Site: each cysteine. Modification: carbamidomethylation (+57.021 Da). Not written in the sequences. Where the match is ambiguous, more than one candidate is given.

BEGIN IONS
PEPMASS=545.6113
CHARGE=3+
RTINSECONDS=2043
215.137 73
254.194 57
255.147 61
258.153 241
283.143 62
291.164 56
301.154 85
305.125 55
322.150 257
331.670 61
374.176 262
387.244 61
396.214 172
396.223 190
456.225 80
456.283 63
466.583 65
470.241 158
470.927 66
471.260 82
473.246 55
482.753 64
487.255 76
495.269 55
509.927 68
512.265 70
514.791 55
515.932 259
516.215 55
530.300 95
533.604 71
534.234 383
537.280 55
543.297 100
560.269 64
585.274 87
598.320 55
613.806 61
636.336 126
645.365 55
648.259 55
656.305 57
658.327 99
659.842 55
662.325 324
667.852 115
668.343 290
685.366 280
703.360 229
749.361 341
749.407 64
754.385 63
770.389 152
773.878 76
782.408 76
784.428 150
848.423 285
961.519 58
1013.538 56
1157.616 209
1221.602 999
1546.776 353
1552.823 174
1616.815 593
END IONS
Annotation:
1221.602 y10
534.234 y4
1546.776 y14-17
749.361 y6
662.325 y5
848.423 y7
685.366 y6-64
374.176 int. LME
322.150 y2
703.360 y12^2
396.223 b5-18
470.241 y4-64
784.428 y7-64
667.852 y11^2
301.154 b4
773.878 y14-17^2
782.408 y14^2
283.143 b4-18
331.670 y5^2
961.519 y8
656.305 b7-18
473.246 int. MEIV
305.125 y2-17
516.215 y4-18
Top hit: AGTALMEIVSKPDM(ox)R
Certainty: 0.99
Formula: C68H119N19O23S2
Calculated monoisotopic mass: 1633.8168 Da
Intensity explained: 54%
Protein's organism: Caulobacter vibrioides
Residues whose order the peaks leave open: G2-T3, M6-E7, P12-D13, M14-R15

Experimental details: The sample comes from Caulobacter vibrioides NA1000. Protease: trypsin. The measurements were made on timsTOF Pro.